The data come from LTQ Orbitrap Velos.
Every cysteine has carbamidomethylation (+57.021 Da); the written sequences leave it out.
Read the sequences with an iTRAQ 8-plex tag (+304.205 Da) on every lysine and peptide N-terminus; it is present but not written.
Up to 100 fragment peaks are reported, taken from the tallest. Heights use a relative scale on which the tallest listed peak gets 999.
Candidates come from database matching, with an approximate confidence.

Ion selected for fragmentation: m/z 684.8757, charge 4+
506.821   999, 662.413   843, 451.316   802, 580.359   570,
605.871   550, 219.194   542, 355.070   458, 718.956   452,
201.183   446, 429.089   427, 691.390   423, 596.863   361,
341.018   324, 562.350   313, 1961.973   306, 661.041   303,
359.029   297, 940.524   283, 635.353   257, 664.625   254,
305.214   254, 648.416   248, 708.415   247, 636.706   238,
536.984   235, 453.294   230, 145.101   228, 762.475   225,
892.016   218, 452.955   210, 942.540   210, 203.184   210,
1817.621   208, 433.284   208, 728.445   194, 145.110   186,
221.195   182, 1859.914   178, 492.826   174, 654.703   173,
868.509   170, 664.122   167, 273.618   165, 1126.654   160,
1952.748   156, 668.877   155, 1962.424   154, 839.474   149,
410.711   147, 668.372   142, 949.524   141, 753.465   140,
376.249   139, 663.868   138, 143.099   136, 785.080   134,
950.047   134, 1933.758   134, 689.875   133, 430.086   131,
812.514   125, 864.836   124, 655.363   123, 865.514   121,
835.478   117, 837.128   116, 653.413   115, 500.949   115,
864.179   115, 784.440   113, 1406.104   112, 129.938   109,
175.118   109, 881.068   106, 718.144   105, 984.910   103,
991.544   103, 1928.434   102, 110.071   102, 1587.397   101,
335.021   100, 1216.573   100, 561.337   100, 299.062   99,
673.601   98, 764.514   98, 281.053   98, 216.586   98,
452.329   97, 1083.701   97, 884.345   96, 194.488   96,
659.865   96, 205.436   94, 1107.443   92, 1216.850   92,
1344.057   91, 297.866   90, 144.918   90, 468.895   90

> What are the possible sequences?
AGKFPTLLSGSDDMQEK 99%

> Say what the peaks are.
305.214 (cleaved tag) | 376.249 (b1) | 451.316 (y1) | 506.821 (b4++) | 562.350 (y2-H2O) | 580.359 (y2) | 596.863 (b6-H2O++) | 605.871 (b6++) | 653.413 (b7-H2O++) | 662.413 (b7++) | 691.390 (y3-NH3) | 708.415 (y3) | 718.956 (b8++) | 753.465 (b9-H2O++) | 762.475 (b9++) | 892.016 (b12++) | 940.524 (b13-H2O++) | 949.524 (b13++)

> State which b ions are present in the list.
b1, b4, b6, b7, b8, b9, b12 and b13.